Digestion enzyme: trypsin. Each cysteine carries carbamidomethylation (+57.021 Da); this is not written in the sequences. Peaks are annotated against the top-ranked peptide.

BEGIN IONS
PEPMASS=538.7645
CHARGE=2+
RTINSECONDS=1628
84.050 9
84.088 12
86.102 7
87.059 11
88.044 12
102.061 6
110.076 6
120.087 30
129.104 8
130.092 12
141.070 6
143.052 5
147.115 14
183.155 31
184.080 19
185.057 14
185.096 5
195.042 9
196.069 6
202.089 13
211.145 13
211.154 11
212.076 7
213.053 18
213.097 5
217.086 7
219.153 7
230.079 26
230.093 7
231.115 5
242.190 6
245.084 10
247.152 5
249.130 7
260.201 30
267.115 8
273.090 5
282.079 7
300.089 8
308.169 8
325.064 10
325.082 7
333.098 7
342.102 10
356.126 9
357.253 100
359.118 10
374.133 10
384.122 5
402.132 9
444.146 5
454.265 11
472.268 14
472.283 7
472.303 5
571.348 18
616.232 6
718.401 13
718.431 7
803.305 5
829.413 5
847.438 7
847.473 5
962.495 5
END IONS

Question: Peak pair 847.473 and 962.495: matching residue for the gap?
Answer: The gap comes to 115.022. The residue that fits is aspartate (D), residue mass 115.027.

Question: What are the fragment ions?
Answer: y1 +K = 147.115, y2 +L = 260.201, y3 +P = 357.253, y4 +D = 472.283, y5 +V = 571.348, y6 +F = 718.401, y7 +E = 847.473, y8 +D = 962.495, b2 +ND = 230.079, b3 +E = 359.118, y1-H2O = 129.104, y1-NH3 = 130.092, y2-H2O = 242.190, y4-H2O = 454.265, b2-H2O = 212.076, b2-NH3 = 213.053, b3-NH3 = 342.102, a1 = 87.059, a2 = 202.089

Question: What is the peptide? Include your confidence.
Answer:
1. NDEFVDPLK, 99%

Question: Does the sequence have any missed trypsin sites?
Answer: Count: 0.